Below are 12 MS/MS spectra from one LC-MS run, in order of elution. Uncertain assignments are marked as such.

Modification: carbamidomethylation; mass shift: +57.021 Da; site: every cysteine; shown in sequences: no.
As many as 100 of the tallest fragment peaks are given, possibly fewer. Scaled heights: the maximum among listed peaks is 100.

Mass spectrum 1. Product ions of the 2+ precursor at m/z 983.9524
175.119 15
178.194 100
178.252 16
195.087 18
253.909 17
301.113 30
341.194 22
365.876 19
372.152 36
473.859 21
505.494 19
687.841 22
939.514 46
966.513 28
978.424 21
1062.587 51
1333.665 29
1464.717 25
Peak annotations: 301.11 is b3 | 341.19 is y3 | 372.15 is b4 | 1062.59 is y9 | 1464.72 is y12
Call: ADNAMNQCPVHFIQHGK
Confidence: fairly confident, 90%
Modifications: only the fixed ones
Error: -1.8 ppm
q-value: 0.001

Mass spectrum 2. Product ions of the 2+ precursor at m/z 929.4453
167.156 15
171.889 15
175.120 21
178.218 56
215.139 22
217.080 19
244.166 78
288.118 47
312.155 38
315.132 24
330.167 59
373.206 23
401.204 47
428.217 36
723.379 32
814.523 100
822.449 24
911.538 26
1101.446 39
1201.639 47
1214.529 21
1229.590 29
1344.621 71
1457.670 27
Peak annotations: 215.14 is b2 | 217.08 is int(TD) | 244.17 is y2 | 288.12 is int(TDA) | 312.16 is b3-H2O | 330.17 is b3 | 373.21 is a4 | 401.20 is b4 | 723.38 is y6 | 822.45 is y7 | 1229.59 is y10 | 1344.62 is y11
Call: LTDAIDEYDVHENVPK
Confidence: confident, 99%
Modifications: none
Error: -1.7 ppm
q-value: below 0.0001

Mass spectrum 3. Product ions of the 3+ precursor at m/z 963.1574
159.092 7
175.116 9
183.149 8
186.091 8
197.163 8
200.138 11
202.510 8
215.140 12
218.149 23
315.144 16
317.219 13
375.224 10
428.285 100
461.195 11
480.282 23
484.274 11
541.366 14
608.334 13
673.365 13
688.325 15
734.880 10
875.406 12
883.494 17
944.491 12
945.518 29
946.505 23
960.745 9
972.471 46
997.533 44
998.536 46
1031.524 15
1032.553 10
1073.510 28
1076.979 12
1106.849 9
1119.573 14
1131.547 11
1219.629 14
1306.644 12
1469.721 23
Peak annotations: 200.14 is y2-H2O | 215.14 is b2 | 218.15 is y2 | 428.29 is y4 | 541.37 is y5 | 673.37 is b6 | 734.88 is b14 2+ | 883.49 is b8 | 944.49 is y9 | 972.47 is b19 2+ | 997.53 is b9 | 998.54 is b9 13C | 1031.52 is y10 | 1219.63 is y12 | 1306.64 is y13
Call: LTSTNRPINPSTGELSTSSSSNDIPIAK
Confidence: fairly confident, 90%
Modifications: none
Error: -2.3 ppm
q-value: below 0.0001

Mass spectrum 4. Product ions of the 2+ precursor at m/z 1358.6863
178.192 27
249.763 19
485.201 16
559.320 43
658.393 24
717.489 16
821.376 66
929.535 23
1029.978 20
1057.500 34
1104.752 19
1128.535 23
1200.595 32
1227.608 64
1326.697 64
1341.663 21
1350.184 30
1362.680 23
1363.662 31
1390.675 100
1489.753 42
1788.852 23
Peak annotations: 485.20 is int(PANDS) | 559.32 is y5 | 658.39 is y6 | 821.38 is b7 | 929.54 is y9 | 1029.98 is b19 2+ | 1057.50 is b9 | 1128.54 is b10 | 1200.60 is b22 2+ | 1227.61 is b11 | 1326.70 is y13 | 1350.18 is precursor-NH3 2+ | 1362.68 is a12 | 1390.68 is b12 | 1489.75 is y14
Call: IRYESGDHVAVYPANDSALVNQLGK
Confidence: fairly confident, 90%
Modifications: none
Error: -1.3 ppm
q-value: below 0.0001

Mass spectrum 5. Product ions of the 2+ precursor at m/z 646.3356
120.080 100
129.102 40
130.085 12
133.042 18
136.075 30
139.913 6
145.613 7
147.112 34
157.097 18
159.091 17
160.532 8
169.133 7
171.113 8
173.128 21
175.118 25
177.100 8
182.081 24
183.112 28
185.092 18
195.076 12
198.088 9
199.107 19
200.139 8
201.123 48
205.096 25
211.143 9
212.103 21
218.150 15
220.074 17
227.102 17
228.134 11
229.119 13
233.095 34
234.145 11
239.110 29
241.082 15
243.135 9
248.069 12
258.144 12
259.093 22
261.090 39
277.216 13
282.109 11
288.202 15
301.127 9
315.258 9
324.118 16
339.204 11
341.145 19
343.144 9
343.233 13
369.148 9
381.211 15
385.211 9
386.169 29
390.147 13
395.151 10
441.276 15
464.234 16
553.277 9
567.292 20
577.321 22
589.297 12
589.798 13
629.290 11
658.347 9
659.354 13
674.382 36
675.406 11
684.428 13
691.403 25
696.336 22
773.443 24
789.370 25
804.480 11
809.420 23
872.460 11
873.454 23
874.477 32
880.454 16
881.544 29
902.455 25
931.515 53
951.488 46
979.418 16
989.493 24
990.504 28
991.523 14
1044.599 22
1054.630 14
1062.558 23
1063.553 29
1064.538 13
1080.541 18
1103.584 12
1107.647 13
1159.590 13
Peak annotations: 133.04 is a1 | 175.12 is y1 | 220.07 is a2 | 248.07 is b2 | 343.14 is b3-H2O | 674.38 is y6 | 773.44 is y7 | 931.52 is y9 | 1044.60 is y10
Call: CSLGTVTLEVGR
Confidence: fairly confident, 90%
Modifications: only the fixed ones
Error: -2.7 ppm
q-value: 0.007
Probable second peptide in the scan: NPEAAIEWYAK (2+), giving 147.11 is y1 | 212.10 is b2 | 218.15 is y2 | 341.15 is b3 | 381.21 is y3 | 567.29 is y4 | 696.34 is y5 | 809.42 is y6 | 880.45 is y7 | 951.49 is y8

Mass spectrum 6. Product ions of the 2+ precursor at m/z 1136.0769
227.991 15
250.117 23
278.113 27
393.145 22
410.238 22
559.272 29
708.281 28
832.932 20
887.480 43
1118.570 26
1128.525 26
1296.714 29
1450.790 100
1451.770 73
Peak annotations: 250.12 is a2 | 278.11 is b2 | 393.15 is b3 | 410.24 is int(PPSK) | 708.28 is b6 | 887.48 is y8 | 1296.71 is y12 | 1450.79 is y14
Call: NYDLSDLPGPPSKPQVTDVTK
Confidence: fairly confident, 90%
Modifications: none
Error: -1.7 ppm
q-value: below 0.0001

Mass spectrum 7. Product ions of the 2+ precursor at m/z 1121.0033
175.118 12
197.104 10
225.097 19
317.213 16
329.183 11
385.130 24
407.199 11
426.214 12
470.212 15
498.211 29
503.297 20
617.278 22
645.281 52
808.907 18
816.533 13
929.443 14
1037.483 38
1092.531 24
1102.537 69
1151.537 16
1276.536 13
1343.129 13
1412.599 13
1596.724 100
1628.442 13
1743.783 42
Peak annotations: 175.12 is y1 | 197.10 is a2 | 225.10 is b2 | 385.13 is b3 | 470.21 is a4 | 498.21 is b4 | 645.28 is b5 | 1037.48 is y9 | 1151.54 is y10 | 1596.72 is y14 | 1743.78 is y15
Call: HSCIFPGQYNPSFISDESR
Confidence: fairly confident, 90%
Modifications: only the fixed ones
Error: -1.6 ppm
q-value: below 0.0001

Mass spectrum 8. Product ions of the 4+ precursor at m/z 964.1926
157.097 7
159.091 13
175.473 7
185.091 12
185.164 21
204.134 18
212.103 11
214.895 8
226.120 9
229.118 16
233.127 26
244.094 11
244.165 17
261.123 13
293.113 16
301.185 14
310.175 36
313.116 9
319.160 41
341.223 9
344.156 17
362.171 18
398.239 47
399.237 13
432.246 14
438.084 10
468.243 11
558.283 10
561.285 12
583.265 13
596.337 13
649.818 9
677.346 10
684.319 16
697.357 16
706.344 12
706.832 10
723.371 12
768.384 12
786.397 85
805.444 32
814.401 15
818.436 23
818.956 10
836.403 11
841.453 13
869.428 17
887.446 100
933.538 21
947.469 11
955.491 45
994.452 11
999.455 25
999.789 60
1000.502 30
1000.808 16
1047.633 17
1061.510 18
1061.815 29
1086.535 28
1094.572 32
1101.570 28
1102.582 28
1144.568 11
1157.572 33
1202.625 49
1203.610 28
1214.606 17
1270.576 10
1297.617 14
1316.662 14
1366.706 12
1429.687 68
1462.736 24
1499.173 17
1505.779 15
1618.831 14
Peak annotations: 159.09 is imm. W | 204.13 is y2 | 229.12 is b2 | 301.19 is y3 | 398.24 is y4 | 596.34 is y6 | 999.46 is y29 3+ | 999.79 is y29 3+ 13C | 1094.57 is y11
Call: VEDQSIWPSMDDDEEESGAKVDSPLPSDKAPTPPGK
Confidence: tentative, 60%
Competing matches: none of these [tentative, 40%]

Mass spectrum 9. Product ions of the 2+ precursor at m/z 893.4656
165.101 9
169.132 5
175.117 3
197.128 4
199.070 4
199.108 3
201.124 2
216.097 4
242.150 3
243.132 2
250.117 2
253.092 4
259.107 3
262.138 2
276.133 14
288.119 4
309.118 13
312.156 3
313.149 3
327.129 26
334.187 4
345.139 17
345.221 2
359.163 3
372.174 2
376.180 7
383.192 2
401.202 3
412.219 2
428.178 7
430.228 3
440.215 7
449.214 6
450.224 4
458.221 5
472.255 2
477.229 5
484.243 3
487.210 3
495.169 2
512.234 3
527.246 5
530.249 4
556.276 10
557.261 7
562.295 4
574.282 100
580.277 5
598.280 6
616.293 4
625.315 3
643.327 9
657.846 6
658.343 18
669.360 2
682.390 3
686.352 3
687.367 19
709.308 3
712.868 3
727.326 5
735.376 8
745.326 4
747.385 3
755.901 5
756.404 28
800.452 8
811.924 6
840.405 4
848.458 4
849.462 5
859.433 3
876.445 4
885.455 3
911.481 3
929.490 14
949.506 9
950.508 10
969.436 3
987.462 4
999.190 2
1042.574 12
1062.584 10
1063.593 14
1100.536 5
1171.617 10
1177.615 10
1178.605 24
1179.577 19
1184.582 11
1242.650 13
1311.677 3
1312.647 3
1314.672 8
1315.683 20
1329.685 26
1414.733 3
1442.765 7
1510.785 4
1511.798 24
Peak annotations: 175.12 is y1 | 259.11 is b2-NH3 | 276.13 is b2 | 472.26 is b4 | 657.85 is y12 2+ | 735.38 is y7 | 747.39 is y14-NH3 2+ | 755.90 is y14 2+ | 848.46 is y8 | 949.51 is y9 | 950.51 is y9 13C | 1062.58 is y10 | 1177.62 is y11 | 1314.67 is y12 | 1510.79 is y14
Call: FQPVHDLTIGVEFGAR
Confidence: fairly confident, 90%
Modifications: none
Error: -2.4 ppm
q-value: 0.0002
Probable second peptide in the scan: ESQISAEIELLPTNDK (2+), giving 262.14 is y2 | 345.14 is b3 | 376.18 is y3 | 458.22 is b4 | 477.23 is y4 | 574.28 is y5 | 616.29 is b6 | 687.37 is y6 | 800.45 is y7 | 929.49 is y8 | 987.46 is b9 | 1042.57 is y9 | 1100.54 is b10 | 1171.62 is y10 | 1242.65 is y11 | 1329.69 is y12 | 1442.77 is y13

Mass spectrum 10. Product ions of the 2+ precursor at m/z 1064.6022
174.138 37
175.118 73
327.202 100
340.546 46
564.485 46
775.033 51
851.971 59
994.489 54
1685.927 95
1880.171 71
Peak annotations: 175.12 is y1 | 327.20 is b3 | 851.97 is y15 2+ | 1685.93 is y15-NH3
Call: VLNVPVAVIAGNRPNYLYR
Confidence: tentative, 60%
Competing matches: none of these [tentative, 40%]

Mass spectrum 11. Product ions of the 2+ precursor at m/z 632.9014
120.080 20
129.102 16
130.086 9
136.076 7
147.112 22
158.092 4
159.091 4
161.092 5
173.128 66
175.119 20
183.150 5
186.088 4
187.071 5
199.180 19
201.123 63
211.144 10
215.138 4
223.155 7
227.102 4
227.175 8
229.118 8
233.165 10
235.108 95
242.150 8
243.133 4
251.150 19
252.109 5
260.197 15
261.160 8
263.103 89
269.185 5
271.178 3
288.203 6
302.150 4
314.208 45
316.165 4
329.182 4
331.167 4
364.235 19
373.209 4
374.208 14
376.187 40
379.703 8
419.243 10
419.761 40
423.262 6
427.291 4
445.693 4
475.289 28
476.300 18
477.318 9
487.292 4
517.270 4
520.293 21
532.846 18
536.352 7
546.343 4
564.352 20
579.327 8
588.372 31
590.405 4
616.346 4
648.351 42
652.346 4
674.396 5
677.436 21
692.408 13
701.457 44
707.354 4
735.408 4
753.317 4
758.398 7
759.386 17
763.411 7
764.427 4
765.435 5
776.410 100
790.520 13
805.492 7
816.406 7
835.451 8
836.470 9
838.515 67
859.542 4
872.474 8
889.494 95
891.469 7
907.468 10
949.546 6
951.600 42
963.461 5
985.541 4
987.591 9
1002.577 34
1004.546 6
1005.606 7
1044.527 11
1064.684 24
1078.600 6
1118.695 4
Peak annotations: 129.10 is y1-H2O | 130.09 is y1-NH3 | 147.11 is y1 | 173.13 is a2 | 201.12 is b2 | 260.20 is y2 | 314.21 is b3 | 329.18 is int(ISQ) | 364.24 is int(ILH) | 419.76 is y7 2+ | 427.29 is b4 | 475.29 is y4 | 476.30 is y8 2+ | 477.32 is int(IILH) | 532.85 is y9 2+ | 546.34 is b5-H2O | 564.35 is b5 | 588.37 is y5 | 677.44 is b6 | 701.46 is y6 | 790.52 is b7 | 838.52 is y7 | 859.54 is b8-H2O | 951.60 is y8 | 987.59 is b9-H2O | 1005.61 is b9 | 1064.68 is y9 | 1118.70 is b10
Call: SIILHLISQLK
Confidence: confident, 99%
Modifications: none
Error: -2.5 ppm
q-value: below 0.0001

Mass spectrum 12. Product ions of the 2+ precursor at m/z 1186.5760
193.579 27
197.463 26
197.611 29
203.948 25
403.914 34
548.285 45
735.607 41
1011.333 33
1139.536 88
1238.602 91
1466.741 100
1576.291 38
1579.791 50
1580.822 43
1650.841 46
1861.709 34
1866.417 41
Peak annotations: 548.29 is y5 | 1139.54 is y10 | 1238.60 is y11 | 1466.74 is y13 | 1579.79 is y14 | 1650.84 is y15
Call: NTYNQTALDIVNQFTTSQASR
Confidence: fairly confident, 90%
Modifications: none
Error: -1.3 ppm
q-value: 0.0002

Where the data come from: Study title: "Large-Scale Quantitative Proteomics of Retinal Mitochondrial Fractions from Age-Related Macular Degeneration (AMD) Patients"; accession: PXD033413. Sampled organism(s): Homo sapiens. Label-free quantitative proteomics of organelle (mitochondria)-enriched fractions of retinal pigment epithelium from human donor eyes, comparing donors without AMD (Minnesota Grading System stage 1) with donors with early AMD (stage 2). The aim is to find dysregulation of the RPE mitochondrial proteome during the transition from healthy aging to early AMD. Sample conditions: material: retinal pigment epithelium, organelle-enriched fraction; clinical group: early AMD (Minnesota Grading System stage 2). Protease for the digest: trypsin. The instrument was Orbitrap Fusion Lumos.